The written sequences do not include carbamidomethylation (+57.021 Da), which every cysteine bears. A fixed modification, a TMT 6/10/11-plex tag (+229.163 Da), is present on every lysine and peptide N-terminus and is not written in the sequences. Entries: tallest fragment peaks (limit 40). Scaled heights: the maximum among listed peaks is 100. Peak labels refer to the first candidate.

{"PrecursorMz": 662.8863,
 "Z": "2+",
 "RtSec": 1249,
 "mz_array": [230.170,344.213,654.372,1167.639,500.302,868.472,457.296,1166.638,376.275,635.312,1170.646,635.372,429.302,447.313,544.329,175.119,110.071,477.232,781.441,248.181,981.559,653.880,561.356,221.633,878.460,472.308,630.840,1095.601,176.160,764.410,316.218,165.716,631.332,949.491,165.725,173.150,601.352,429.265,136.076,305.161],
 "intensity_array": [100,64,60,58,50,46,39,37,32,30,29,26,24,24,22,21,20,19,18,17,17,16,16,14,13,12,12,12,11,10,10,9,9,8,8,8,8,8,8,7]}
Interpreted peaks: imm. Y (136.08), whole tag (230.17), a1 (316.22), b1 (344.21), y1 (376.28), a2 (429.30), y2 (447.31), b2 (457.30), b3 (544.33), y3 (561.36), b4 (601.35), precursor-H2O++ (653.88), precursor-NH3++ (654.37), b5 (764.41), y5 (781.44), y6 (868.47), b6 (878.46), b7 (949.49), y7 (981.56)
Interpretation: NISGYNAK (99%)
Modified residues: only the fixed ones; Theoretical neutral mass: 1323.7552 Da; Bonds covered: 7 of 7; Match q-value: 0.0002; Precursor neutral mass: 1323.758 Da; Order not shown by the fragments: none

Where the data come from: Origin (species): Oceanidesulfovibrio marinus. The sample: run type: fraction series; strain: CS1; material: cells. The proteins had been digested by trypsin. The instrument was Q Exactive Plus, and the fragmentation method was HCD.